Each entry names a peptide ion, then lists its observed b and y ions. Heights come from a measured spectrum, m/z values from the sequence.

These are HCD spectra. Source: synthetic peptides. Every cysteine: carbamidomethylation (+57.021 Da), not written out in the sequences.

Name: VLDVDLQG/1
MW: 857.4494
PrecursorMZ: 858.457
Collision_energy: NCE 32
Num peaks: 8
204.098 12 y2
213.160 28 b2
317.182 6 y3
328.187 100 b3
427.255 11 b4
432.209 2 y4
542.282 32 b5
655.366 8 b6

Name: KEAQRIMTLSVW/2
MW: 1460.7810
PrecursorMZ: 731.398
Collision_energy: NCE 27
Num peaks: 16
205.097 74 y1
304.166 26 y2
479.761 9 b8++
536.303 26 b9++
579.819 82 b10++
605.329 3 y5
613.342 3 b5
629.353 100 b11++
726.426 6 b6
857.466 12 b7
958.514 6 b8
1071.598 18 b9
1158.630 15 b10
1204.651 9 y10
1257.698 21 b11
1333.693 3 y11

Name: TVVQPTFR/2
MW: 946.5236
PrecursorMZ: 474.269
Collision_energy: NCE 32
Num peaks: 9
175.119 59 y1
201.123 51 b2
260.648 4 y4++
300.192 5 b3
322.187 4 y2
423.235 5 y3
520.288 99 y4
648.346 32 y5
747.415 100 y6

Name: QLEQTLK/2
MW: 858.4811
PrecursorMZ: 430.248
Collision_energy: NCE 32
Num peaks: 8
147.113 97 y1
242.150 5 b2
260.197 43 y2
361.245 51 y3
371.193 7 b3
489.303 34 y4
618.346 100 y5
731.430 21 y6

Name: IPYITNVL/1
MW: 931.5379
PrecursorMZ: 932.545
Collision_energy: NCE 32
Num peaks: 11
211.144 25 b2
231.170 3 y2
345.213 2 y3
374.207 100 b3
446.261 2 y4
487.292 26 b4
559.345 2 y5
588.339 11 b5
702.382 21 b6
801.451 22 b7
819.461 9 y7

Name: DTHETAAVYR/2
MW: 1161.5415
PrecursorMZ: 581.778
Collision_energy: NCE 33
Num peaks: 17
175.119 14 y1
217.082 2 b2
338.182 7 y2
354.141 31 b3
437.251 6 y3
473.741 97 y8++
483.183 20 b4
508.288 16 y4
524.265 24 y9++
579.325 31 y5
584.231 6 b5
655.268 3 b6
680.373 91 y6
726.305 6 b7
809.415 100 y7
825.374 3 b8
946.474 10 y8

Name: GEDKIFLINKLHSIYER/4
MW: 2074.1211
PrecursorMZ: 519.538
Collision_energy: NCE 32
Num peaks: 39
175.119 10 y1
187.071 12 b2
234.116 2 y3++
302.098 3 b3
304.162 5 y2
334.174 1 y5++
345.676 2 b6++
387.212 3 y9+++
402.219 3 b7++
402.704 10 y6++
424.907 7 y10+++
430.193 8 b4
459.246 8 y7++
462.602 5 y11+++
467.225 42 y3
470.270 3 b12+++
499.280 6 b13+++
511.624 5 y12+++
515.782 7 b9++
523.293 18 y8++
543.277 27 b5
549.319 3 y13+++
580.309 100 y4
592.017 5 y14+++
630.360 21 y15+++
636.857 62 y10++
667.341 28 y5
690.346 45 b6
693.399 24 y11++
704.901 4 b12++
748.417 2 b13++
766.933 15 y12++
803.430 33 b7
804.400 38 y6
823.475 5 y13++
916.514 2 b8
917.484 13 y7
1045.579 2 y8
1159.622 2 y9

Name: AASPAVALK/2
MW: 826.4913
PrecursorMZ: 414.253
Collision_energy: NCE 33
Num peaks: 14
143.081 65 b2
147.113 36 y1
230.114 14 b3
260.197 28 y2
299.700 100 y6++
327.166 5 b4
331.234 45 y3
343.216 9 y7++
430.302 36 y4
497.272 2 b6
501.340 53 y5
598.392 57 y6
685.424 24 y7
756.461 4 y8

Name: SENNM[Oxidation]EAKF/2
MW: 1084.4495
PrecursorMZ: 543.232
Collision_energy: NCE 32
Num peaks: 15
166.086 45 y1
217.082 87 b2
294.181 55 y2
331.125 6 b3
365.218 28 y3
435.195 5 y7++
445.168 6 b4
494.261 17 y4
592.203 7 b5
641.296 21 y5
721.246 5 b6
755.339 32 y6
792.283 6 b7
869.382 100 y7
998.425 4 y8